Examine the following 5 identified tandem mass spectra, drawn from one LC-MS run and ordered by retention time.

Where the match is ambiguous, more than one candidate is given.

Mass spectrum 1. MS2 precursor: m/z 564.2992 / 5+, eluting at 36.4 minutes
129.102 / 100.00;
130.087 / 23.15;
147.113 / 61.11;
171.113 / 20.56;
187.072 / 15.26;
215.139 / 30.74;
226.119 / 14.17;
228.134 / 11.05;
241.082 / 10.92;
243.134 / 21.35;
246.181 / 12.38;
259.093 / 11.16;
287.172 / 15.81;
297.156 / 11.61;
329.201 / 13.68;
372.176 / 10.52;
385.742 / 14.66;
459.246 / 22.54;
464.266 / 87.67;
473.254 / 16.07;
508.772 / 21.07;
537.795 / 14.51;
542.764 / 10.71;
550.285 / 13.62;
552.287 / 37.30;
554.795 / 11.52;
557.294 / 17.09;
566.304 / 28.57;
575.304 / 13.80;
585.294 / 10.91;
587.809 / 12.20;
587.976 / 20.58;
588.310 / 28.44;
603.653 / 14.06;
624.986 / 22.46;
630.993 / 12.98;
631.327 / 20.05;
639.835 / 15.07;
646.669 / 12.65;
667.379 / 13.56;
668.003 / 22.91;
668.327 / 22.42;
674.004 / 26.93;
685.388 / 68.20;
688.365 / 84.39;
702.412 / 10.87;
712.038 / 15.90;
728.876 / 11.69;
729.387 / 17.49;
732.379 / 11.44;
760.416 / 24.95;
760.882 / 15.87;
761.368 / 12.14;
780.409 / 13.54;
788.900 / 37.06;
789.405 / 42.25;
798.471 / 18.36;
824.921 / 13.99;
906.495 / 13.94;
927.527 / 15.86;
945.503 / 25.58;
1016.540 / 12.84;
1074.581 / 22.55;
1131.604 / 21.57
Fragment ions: y(1)+ at 147.113 | y(2)+ at 246.181 | y(5)+ at 575.304 | y(7)+ at 760.416 | y(9)+ at 945.503 | y(9)++ at 473.254 | y(10)+ at 1016.540 | y(10)++ at 508.772 | y(11)++ at 552.287 | y(12)++ at 587.809 | y(15)++ at 760.882 | y(16)++ at 824.921 | y(16)+++ at 550.285 | y(17)+++ at 587.976 | y(18)+++ at 630.993 | y(19)+++ at 674.004 | b(2)++ at 129.102 | b(6)+ at 685.388 | b(7)+ at 798.471 | b(8)+ at 927.527 | b(8)++ at 464.266 | y(1)-NH3+ at 130.087 | y(5)-H2O+ at 557.294 | y(15)-CH4SO++ at 728.876 | b(6)-H2O+ at 667.379 | int(AV) at 171.113 | int(EG) at 187.072 | int(LE-CO) at 215.139 | int(EE-H2O) at 241.082 | int(LE) at 243.134 | int(EE) at 259.093 | int(ELE) at 372.176 | y(17)+++ isotope at 588.310 | y(18)+++ isotope at 631.327
Putative peptide: KKLEGELEELKAQM(ox)ASAGQGKEEAVK
Reliability: 0.99

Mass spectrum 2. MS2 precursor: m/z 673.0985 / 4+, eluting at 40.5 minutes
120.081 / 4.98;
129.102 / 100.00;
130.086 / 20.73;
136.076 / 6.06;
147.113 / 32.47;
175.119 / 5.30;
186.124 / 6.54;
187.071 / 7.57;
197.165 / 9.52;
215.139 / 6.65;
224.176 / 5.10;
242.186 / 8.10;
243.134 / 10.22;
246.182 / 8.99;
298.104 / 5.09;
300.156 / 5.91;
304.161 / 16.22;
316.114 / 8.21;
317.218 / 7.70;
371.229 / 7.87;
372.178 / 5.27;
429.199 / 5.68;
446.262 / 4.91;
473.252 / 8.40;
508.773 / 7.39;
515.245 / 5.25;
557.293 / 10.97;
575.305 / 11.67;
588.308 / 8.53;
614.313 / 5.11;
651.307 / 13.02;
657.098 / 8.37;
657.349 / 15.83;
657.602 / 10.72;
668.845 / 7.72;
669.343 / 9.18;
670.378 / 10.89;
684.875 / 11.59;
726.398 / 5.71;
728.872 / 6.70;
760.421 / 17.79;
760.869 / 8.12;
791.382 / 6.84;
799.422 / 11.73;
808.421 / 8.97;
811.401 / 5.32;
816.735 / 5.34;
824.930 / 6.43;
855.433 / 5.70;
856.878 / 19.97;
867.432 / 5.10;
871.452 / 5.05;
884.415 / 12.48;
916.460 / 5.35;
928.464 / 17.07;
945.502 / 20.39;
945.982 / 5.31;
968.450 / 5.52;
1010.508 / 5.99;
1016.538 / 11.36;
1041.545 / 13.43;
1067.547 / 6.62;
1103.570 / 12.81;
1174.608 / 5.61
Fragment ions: y(1)+ at 147.113 | y(2)+ at 246.182 | y(3)+ at 317.218 | y(4)+ at 446.262 | y(5)+ at 575.305 | y(7)+ at 760.421 | y(9)+ at 945.502 | y(9)++ at 473.252 | y(10)+ at 1016.538 | y(10)++ at 508.773 | y(11)+ at 1103.570 | y(12)+ at 1174.608 | y(15)++ at 760.869 | y(18)++ at 945.982 | y(19)++ at 1010.508 | y(23)+++ at 816.735 | b(2)+ at 242.186 | b(3)+ at 371.229 | b(5)+ at 557.293 | b(6)+ at 670.378 | b(7)+ at 799.422 | b(8)+ at 928.464 | b(9)+ at 1041.545 | b(12)++ at 684.875 | y(1)-H2O+ at 129.102 | y(1)-NH3+ at 130.086 | y(8)-NH3+ at 871.452 | y(15)-CH4SO++ at 728.872 | b(2)-H2O+ at 224.176 | p-CH4SO++++ at 657.098 | p-NH3++++ at 668.845 | int(GK) at 186.124 | int(EG) at 187.071 | int(LE-CO) at 215.139 | int(LE) at 243.134 | int(EGE-H2O) at 298.104 | int(LEG) at 300.156 | int(EGE) at 316.114 | int(ELE) at 372.178 | int(LEGE) at 429.199 | p-CH4SO++++ isotope at 657.349 | p-CH4SO++++ 2nd isotope at 657.602
Putative peptide: KLEGELEELKAQM(ox)ASAGQGKEEAVK
Reliability: 0.99

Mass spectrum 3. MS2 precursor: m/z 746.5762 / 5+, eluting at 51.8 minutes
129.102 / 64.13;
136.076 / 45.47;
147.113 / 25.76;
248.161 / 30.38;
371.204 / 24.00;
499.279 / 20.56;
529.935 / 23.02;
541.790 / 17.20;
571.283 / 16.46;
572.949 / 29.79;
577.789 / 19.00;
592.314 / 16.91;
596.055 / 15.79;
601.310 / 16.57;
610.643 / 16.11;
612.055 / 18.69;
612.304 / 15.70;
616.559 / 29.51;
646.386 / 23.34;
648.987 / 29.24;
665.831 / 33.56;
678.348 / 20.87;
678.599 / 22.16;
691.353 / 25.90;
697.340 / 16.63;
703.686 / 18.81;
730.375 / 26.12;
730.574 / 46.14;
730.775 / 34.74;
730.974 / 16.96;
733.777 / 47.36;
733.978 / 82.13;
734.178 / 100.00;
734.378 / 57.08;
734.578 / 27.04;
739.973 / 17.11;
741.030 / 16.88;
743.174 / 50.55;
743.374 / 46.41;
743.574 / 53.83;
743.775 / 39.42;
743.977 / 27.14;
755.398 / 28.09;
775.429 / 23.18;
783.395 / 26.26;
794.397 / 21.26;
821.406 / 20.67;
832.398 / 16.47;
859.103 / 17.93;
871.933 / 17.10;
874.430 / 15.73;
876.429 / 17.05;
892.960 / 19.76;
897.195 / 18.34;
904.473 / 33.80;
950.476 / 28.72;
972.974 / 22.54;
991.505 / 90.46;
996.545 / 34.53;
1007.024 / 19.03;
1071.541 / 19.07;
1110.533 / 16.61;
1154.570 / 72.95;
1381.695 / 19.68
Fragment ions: y(1)+ at 147.113 | y(2)+ at 248.161 | y(5)+ at 646.386 | y(6)+ at 775.429 | y(7)+ at 904.473 | y(8)+ at 991.505 | y(9)+ at 1154.570 | y(9)++ at 577.789 | y(11)+ at 1381.695 | y(11)++ at 691.353 | y(12)++ at 755.398 | y(14)++ at 892.960 | y(15)++ at 950.476 | y(16)++ at 1007.024 | y(17)++ at 1071.541 | b(3)+ at 371.204 | b(5)+ at 571.283 | b(9)++ at 541.790 | b(10)++ at 592.314 | b(11)++ at 665.831 | b(13)++ at 794.397 | b(13)+++ at 529.935 | b(14)+++ at 572.949 | b(15)+++ at 610.643 | b(16)++ at 972.974 | b(16)+++ at 648.987 | b(18)++ at 1110.533 | b(19)+++ at 783.395 | b(20)+++ at 821.406 | b(21)+++ at 859.103 | y(1)-H2O+ at 129.102 | p-CH4SO^5 at 733.777 | p-NH3^5 at 743.174 | imm. Y at 136.076 | p-CH4SO^5 isotope at 733.978 | p-CH4SO^5 2nd isotope at 734.178 | p-CH4SO^5 3rd isotope at 734.378 | p-NH3^5 isotope at 743.374 | p-NH3^5 2nd isotope at 743.574 | p-NH3^5 3rd isotope at 743.775
Putative peptide: RVDAENRLQTM(ox)KEELDFQKNIYSEELRETK
Reliability: 0.99

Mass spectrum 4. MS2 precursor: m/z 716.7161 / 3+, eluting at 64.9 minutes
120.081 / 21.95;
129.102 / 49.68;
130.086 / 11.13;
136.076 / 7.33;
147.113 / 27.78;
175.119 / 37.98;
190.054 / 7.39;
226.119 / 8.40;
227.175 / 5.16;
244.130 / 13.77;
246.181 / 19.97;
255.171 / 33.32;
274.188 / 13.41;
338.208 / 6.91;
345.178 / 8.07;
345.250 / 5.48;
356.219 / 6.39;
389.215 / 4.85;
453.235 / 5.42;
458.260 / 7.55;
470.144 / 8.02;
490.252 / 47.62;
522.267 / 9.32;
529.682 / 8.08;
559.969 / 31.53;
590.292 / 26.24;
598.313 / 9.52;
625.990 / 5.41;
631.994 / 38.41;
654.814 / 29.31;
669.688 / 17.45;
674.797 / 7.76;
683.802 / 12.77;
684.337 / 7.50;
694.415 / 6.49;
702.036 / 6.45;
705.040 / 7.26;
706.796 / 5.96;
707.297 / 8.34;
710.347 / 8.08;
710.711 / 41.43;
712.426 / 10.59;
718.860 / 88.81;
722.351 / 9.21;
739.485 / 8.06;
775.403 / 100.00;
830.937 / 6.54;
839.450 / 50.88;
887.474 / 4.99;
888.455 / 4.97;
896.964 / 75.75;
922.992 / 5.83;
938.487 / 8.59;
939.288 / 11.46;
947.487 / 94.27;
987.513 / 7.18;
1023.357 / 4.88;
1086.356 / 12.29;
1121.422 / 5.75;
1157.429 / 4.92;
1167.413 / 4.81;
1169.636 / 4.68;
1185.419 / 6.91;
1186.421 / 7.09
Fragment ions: y(1)+ at 175.119 | y(4)+ at 522.267 | y(6)+ at 722.351 | y(8)++ at 490.252 | y(10)++ at 590.292 | y(11)++ at 654.814 | y(12)++ at 718.860 | y(13)++ at 775.403 | y(14)++ at 839.450 | y(15)++ at 896.964 | y(15)+++ at 598.313 | b(3)+ at 356.219 | b(6)+ at 712.426 | b(10)+ at 1169.636 | b(15)++ at 887.474 | b(16)++ at 922.992 | b(17)++ at 987.513 | y(12)-NH3++ at 710.347 | y(14)-NH3++ at 830.937 | y(15)-NH3++ at 888.455 | b(3)-H2O+ at 338.208 | b(4)-H2O+ at 453.235 | b(6)-H2O+ at 694.415 | p-H2O+++ at 710.711 | int(DK) at 244.130 | imm. F at 120.081
Putative peptide: (ac)-LLSDKLKEAETRAEFAER
Reliability: 0.99

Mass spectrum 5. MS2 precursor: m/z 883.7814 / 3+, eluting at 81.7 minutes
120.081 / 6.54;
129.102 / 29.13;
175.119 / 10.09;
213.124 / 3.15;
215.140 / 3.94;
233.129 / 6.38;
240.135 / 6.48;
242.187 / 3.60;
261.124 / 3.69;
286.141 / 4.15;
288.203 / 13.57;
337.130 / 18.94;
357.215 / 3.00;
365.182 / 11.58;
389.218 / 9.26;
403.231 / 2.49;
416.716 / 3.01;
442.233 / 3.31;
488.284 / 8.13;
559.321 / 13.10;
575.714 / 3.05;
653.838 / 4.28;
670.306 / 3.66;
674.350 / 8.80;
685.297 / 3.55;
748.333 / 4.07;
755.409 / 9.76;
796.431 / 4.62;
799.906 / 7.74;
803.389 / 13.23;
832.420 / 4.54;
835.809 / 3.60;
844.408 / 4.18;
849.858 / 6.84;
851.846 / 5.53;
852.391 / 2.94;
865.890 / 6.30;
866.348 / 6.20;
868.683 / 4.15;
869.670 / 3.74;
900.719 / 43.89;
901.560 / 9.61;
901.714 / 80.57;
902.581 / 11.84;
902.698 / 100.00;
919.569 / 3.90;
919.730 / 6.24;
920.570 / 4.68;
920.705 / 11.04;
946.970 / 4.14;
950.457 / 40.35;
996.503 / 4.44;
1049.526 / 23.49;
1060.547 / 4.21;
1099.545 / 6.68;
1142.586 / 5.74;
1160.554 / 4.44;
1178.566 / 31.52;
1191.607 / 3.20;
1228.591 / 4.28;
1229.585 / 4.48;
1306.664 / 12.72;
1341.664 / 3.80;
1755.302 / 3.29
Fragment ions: y(1)+ at 175.119 | y(2)+ at 288.203 | y(4)+ at 488.284 | y(5)+ at 559.321 | y(6)+ at 674.350 | y(7)+ at 803.389 | y(8)+ at 950.457 | y(9)+ at 1049.526 | y(10)+ at 1178.566 | y(11)+ at 1306.664 | y(11)++ at 653.838 | y(14)++ at 832.420 | y(16)++ at 946.970 | y(17)++ at 996.503 | y(18)++ at 1060.547 | y(10)-H2O+ at 1160.554 | int(KEV) at 357.215 | int(PYK) at 389.218 | imm. F at 120.081
Putative peptide: (ac)-NLPYKVTQDELKEVFEDAAEIR
Reliability: 0.99

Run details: Sample from Homo sapiens. Conditions of this sample: clinical group: histologically normal; time: fetal; material: gut; extract: basic reversed-phase peptide fractionation; method: basic reversed-phase fractionation, LTQ Orbitrap Elite; fraction: 09. The protein sample was treated with trypsin for digestion. For these spectra the fragmentation method was HCD.